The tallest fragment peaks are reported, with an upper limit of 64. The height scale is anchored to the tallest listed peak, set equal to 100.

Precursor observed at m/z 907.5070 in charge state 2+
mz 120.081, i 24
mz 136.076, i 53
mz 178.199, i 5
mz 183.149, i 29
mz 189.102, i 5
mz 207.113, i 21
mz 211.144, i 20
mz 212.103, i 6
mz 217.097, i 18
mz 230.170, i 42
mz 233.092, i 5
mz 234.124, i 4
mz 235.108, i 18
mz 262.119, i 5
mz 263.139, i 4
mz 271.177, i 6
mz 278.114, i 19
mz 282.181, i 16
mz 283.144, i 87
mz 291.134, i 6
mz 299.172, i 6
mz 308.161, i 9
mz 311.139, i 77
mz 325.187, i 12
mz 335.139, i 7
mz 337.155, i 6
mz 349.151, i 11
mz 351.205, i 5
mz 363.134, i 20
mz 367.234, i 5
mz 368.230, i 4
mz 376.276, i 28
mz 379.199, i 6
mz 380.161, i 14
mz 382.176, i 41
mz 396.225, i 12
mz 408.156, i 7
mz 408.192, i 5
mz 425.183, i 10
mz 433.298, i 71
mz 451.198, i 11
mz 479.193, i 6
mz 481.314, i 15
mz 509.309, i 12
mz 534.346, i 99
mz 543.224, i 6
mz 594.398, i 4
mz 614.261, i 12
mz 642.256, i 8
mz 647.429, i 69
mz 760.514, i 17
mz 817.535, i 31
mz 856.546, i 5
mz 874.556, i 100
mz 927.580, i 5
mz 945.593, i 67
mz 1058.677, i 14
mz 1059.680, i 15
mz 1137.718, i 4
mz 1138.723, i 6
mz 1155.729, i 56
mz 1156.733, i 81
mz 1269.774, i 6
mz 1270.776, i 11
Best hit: FYAYNPLAGGLLTGK[TMT6plex]
Posterior probability: 99%
Mods: a TMT 6/10/11-plex tag on K15
Formula: C84[13C]4H133N18[15N]O22
Calculated monoisotopic mass: 1812.9977 Da
Error: +1.0 ppm
Matched intensity: 79%
Bonds covered: 13 of 14
Precursor neutral mass: 1812.999 Da
Order not shown by the fragments: F1-Y2
Fragment annotation: 874.556 -> y7, 534.346 -> y3, 283.144 -> a2, 311.139 -> b2, 433.298 -> y2, 647.429 -> y4, 945.593 -> y8, 1155.729 -> y10, 136.076 -> imm(Y), 230.170 -> whole tag, 382.176 -> b3, 817.535 -> y6, 183.149 -> int. PL-CO, 376.276 -> y1, 120.081 -> imm(F), 207.113 -> int. YA-CO, 211.144 -> int. PL, 278.114 -> int. YN, 235.108 -> int. YA, 760.514 -> y5, 282.181 -> int. PLA, 1059.680 -> y9 M+1, 1058.677 -> y9, 396.225 -> int. NPLA, 509.309 -> int. PLAGGL, 325.187 -> int. NPL, 349.151 -> int. AYN, 642.256 -> b5-NH3, 299.172 -> int. LAGG, 212.103 -> int. NP, 1138.723 -> y10-H2O M+1, 1269.774 -> y11, 856.546 -> y7-H2O, 927.580 -> y8-H2O, 1137.718 -> y10-H2O

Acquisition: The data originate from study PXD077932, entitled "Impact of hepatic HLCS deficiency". Species of origin: Mus musculus. The sample: run type: fraction series; material: liver; genotype: Hlcs floxed; time: 24 h fasted; tmt mix: eGFP-injected control and iCre-injected Hlcs liver knockout; fraction: 12. Proteins were cut into peptides with trypsin. The spectra come from Orbitrap Fusion Lumos, and fragmentation was by HCD.